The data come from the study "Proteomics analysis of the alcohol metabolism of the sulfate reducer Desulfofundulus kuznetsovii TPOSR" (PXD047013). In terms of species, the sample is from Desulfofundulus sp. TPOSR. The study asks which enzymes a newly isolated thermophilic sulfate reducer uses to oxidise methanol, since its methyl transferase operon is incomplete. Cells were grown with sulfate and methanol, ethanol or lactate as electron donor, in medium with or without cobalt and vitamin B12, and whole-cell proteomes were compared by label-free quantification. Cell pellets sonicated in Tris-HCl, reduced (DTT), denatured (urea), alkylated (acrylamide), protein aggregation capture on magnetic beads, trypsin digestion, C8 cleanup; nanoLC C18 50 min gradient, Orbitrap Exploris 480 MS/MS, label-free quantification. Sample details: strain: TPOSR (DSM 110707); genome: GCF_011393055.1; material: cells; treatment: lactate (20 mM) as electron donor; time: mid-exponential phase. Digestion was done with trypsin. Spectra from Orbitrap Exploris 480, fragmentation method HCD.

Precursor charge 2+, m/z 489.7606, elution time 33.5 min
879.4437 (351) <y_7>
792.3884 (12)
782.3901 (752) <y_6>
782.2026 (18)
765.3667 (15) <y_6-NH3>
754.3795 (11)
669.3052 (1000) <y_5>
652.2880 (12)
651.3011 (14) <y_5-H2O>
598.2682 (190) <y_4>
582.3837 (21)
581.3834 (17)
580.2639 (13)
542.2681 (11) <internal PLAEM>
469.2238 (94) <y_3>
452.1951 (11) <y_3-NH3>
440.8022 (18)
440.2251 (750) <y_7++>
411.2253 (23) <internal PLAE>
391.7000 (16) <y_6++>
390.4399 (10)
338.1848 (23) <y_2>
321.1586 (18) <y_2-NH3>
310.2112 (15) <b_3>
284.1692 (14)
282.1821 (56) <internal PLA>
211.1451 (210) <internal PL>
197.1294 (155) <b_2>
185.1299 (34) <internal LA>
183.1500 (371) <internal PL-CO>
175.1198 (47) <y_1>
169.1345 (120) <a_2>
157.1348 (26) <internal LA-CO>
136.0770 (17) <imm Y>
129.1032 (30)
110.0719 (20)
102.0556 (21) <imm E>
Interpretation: VPLAEMYR, probability 99%
Elemental formula: C44H71N11O12S | Neutral mass: 977.507 Da | Specificity: one end was not made by the enzyme | Order not shown by the fragments: none